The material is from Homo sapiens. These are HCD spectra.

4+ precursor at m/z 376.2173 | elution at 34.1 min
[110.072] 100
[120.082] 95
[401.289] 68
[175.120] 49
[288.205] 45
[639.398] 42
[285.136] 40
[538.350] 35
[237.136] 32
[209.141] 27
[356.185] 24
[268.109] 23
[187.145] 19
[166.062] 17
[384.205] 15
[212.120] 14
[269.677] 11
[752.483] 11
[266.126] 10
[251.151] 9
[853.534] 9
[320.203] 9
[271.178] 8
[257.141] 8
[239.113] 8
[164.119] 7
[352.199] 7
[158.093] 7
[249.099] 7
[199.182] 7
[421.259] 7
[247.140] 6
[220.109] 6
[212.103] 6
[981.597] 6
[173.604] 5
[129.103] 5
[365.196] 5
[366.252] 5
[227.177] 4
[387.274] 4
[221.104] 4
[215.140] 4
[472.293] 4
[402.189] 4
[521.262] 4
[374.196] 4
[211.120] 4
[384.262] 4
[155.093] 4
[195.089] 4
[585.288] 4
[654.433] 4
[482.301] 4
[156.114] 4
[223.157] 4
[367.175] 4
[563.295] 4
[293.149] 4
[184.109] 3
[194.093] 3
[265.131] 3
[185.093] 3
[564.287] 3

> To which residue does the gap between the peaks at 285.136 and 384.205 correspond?
Here the gap is 99.069, a match for valine (V) with its residue mass of 99.068.

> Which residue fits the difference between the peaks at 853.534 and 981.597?
gap=128.063; residue=glutamine (Q); residue mass=128.059

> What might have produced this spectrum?
  FHVHQTITHLLR: 99%

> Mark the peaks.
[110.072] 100 [Imm-H]
[120.082] 95 [Imm-F]
[401.289] 68 [y3+]
[175.120] 49 [y1+]
[288.205] 45 [y2+]
[639.398] 42 [y5+]
[285.136] 40 [b2+]
[538.350] 35 [y4+]
[237.136] 32 [HV internal]
[209.141] 27 [HV-CO internal]
[356.185] 24 [none]
[268.109] 23 [none]
[187.145] 19 [TI-CO internal]
[166.062] 17 [none]
[384.205] 15 [b3+]
[212.120] 14 [none]
[269.677] 11 [y4++]
[752.483] 11 [y6+]
[266.126] 10 [HQ internal]
[251.151] 9 [HL internal]
[853.534] 9 [y7+]
[320.203] 9 [y5++]
[271.178] 8 [y2-NH3+]
[257.141] 8 [a2+]
[239.113] 8 [TH internal]
[164.119] 7 [none]
[352.199] 7 [ITH internal]
[158.093] 7 [y1-NH3+]
[249.099] 7 [none]
[199.182] 7 [LL-CO internal]
[421.259] 7 [none]
[247.140] 6 [none]
[220.109] 6 [none]
[212.103] 6 [none]
[981.597] 6 [y8+]
[173.604] 5 [none]
[129.103] 5 [none]
[365.196] 5 [VHQ internal]
[366.252] 5 [none]
[227.177] 4 [LL internal]
[387.274] 4 [none]
[221.104] 4 [TH-H2O internal]
[215.140] 4 [TI internal]
[472.293] 4 [none]
[402.189] 4 [none]
[521.262] 4 [b4+]
[374.196] 4 [HVH internal]
[211.120] 4 [TH-CO internal]
[384.262] 4 [y3-NH3+]
[155.093] 4 [none]
[195.089] 4 [none]
[585.288] 4 [none]
[654.433] 4 [none]
[482.301] 4 [none]
[156.114] 4 [none]
[223.157] 4 [HL-CO internal]
[367.175] 4 [b6-NH3++]
[563.295] 4 [none]
[293.149] 4 [none]
[184.109] 3 [none]
[194.093] 3 [none]
[265.131] 3 [none]
[185.093] 3 [none]
[564.287] 3 [none]

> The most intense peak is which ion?
m/z 110.072 = Imm-H; the immonium ion of histidine.

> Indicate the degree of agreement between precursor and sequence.
The theoretical m/z is 376.2151, which gives an error of +5.8 ppm.